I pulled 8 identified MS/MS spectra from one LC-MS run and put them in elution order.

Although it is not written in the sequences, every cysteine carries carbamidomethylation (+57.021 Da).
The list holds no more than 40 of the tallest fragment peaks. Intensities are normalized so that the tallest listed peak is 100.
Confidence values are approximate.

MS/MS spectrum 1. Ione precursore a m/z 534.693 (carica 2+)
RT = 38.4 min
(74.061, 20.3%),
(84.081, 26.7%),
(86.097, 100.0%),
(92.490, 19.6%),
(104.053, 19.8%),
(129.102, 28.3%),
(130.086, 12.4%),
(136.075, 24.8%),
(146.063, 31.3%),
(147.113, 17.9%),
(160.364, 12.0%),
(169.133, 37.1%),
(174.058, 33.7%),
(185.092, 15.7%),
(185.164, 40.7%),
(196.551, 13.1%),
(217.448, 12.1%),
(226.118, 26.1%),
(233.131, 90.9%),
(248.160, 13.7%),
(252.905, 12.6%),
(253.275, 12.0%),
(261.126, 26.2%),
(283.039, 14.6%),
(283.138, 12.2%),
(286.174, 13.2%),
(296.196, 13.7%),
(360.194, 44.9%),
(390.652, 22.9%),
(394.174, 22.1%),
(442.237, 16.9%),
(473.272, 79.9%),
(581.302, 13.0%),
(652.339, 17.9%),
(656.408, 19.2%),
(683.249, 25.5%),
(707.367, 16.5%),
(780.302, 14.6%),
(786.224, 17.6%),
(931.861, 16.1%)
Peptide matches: {"[Acetyl]-MDPCECSK": 0.99}
Share of listed intensity explained: 25%; From protein: Metallothionein A (mta, P52727); Organism: Sparus aurata
Assigned peaks: imm. K-NH3 (84.08), imm. M (104.05), y1-H2O (129.10), y1-NH3 (130.09), a1 (146.06), y1 (147.11), b1 (174.06), y6(2+) (390.65), y3 (394.17), y5 (683.25), y6 (780.30)

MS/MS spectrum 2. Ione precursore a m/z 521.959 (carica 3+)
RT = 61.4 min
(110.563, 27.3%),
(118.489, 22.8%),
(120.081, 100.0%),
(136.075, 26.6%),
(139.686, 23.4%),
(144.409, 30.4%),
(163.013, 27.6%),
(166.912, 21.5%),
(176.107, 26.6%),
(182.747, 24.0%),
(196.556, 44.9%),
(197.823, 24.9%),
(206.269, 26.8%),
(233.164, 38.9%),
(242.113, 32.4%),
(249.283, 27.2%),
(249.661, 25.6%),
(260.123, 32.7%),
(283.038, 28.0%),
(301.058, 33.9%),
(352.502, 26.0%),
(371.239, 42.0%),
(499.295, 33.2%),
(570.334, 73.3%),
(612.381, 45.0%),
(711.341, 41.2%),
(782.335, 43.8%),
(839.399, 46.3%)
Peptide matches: {"RPGADVDAGLLQPVR": 0.90}
Share of listed intensity explained: 21%; From protein: Fibronectin (FN1, A0A671XN03); Organism: Sparus aurata
Assigned peaks: y3 (371.24), y4 (499.30), y5 (612.38), b7 (711.34), b9 (839.40)

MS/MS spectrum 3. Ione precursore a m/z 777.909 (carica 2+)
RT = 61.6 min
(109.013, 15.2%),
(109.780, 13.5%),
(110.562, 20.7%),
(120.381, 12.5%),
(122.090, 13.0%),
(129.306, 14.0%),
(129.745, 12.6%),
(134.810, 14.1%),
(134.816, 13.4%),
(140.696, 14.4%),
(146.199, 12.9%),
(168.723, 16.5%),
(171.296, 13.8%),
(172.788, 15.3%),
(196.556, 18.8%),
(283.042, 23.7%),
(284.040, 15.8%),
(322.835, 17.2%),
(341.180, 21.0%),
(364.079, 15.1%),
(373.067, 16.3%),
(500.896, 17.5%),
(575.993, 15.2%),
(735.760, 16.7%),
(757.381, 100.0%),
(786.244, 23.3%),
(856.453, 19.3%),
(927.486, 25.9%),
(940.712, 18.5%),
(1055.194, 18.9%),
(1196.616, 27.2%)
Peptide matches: {"GLTSPTAAVPSSPVDR": 0.90}
Share of listed intensity explained: 32%; From protein: Caveolae associated protein 2a (CAVIN2, A0A671W2Q9); Organism: Sparus aurata
Assigned peaks: b4-H2O (341.18), y7 (757.38), y8 (856.45), y9 (927.49), y12 (1196.62)

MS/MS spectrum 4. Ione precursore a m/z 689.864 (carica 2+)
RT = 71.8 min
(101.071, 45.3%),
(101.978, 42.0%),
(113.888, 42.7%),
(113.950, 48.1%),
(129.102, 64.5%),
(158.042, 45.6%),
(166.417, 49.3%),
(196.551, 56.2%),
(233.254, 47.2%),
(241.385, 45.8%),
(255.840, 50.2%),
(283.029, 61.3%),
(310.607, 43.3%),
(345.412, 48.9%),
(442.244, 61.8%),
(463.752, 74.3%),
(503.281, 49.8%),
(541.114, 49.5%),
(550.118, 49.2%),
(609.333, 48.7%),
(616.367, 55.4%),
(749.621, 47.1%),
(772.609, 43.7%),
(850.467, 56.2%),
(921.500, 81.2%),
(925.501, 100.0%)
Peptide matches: {"IDQTAYALDAAVK": 0.90}
Share of listed intensity explained: 25%; From protein: Aminopeptidase (ERAP1, A0A671WWW6); Organism: Sparus aurata
Assigned peaks: imm. Q (101.07), y1-H2O (129.10), y5 (503.28), y6 (616.37), y8 (850.47), y9 (921.50)

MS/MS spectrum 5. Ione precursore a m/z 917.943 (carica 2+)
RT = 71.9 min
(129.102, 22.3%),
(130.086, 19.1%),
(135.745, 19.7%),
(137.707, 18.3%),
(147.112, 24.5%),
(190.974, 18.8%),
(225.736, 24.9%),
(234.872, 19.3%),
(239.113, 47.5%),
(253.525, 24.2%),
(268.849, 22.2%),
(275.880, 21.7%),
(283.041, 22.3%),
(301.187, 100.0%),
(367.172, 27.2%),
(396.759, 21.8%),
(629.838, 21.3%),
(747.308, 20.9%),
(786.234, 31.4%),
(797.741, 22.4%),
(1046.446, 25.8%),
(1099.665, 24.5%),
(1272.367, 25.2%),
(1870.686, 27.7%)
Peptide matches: {"THQYDTNVSPMFIPGK": 0.90}
Share of listed intensity explained: 41%; From protein: Glycogen debranching enzyme (AGL, A0A671UFB2); Organism: Sparus aurata
Assigned peaks: y1-H2O (129.10), y1-NH3 (130.09), y1 (147.11), b2 (239.11), y3 (301.19), b3 (367.17), b9 (1046.45)

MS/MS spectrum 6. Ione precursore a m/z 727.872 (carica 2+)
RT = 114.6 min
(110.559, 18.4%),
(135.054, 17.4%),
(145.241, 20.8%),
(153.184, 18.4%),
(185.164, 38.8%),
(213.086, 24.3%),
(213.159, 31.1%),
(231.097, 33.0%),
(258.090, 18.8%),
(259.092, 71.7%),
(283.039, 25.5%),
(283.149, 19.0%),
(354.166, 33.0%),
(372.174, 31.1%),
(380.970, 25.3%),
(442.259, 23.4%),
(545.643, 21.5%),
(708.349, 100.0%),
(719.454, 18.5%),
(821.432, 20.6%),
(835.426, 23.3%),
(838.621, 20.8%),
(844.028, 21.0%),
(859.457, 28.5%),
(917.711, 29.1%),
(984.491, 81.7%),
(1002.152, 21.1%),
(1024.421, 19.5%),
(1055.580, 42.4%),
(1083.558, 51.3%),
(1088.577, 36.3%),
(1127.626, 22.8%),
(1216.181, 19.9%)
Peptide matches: {"EEIVYLPCIYR": 0.99}
Share of listed intensity explained: 50%; From protein: Methanethiol oxidase (SELENBP1, A0A671U4Y0); Organism: Sparus aurata
Assigned peaks: internal IV-CO (185.16), internal IV (213.16), a2 (231.10), internal PC (258.09), b2 (259.09), b3-H2O (354.17), b3 (372.17), y5 (708.35), y6 (821.43), y7 (984.49), y8 (1083.56)

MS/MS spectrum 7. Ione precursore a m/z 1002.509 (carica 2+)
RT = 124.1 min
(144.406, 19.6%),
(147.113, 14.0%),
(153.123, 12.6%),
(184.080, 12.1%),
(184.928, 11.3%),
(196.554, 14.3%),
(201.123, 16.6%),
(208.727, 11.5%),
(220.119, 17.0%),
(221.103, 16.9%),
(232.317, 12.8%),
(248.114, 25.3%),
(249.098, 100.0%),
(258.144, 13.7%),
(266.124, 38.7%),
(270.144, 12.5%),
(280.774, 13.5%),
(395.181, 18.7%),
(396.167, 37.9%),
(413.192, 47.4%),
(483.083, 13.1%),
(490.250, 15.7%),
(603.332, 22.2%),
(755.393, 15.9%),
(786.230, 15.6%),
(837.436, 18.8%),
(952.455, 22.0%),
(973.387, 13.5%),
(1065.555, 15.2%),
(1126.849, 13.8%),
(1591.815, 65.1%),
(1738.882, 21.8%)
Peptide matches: {"QHFPSTQLLDYALDVEK": 0.99}
Share of listed intensity explained: 66%; From protein: ATP-citrate synthase (ACLY, A0A671XM43); Organism: Sparus aurata
Assigned peaks: y1 (147.11), b2-H2O (248.11), b2-NH3 (249.10), y2-H2O (258.14), b2 (266.12), b3-H2O (395.18), b3-NH3 (396.17), b3 (413.19), y4 (490.25), y5 (603.33), y7 (837.44), y8 (952.46), y9 (1065.56), y14 (1591.82), y15 (1738.88)

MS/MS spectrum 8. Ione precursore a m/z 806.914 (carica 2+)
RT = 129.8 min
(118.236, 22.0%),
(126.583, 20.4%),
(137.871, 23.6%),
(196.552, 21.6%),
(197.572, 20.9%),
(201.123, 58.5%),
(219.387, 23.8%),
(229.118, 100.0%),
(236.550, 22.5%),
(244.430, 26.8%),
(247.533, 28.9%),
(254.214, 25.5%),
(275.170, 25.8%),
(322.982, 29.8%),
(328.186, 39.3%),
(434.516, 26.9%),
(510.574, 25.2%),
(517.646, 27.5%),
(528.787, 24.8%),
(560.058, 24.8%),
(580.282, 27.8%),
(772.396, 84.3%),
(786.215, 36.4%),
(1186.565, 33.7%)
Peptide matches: {"DIVVGDELPDWVGAK": 0.90}
Share of listed intensity explained: 43%; From protein: phosphorylase kinase (PHKG2, A0A671W6W8); Organism: Sparus aurata
Assigned peaks: a2 (201.12), b2 (229.12), y3 (275.17), b3 (328.19), y7 (772.40), y11 (1186.57)

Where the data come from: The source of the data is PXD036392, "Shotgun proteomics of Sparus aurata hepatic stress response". The sample analysed here came from Sparus aurata. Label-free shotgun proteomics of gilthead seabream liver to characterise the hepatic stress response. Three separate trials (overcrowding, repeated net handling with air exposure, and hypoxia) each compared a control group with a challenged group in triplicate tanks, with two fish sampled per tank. Sample details: material: liver; trial: hypoxia; time: 48 h. The protease used was trypsin. The peptides were measured on Q Exactive.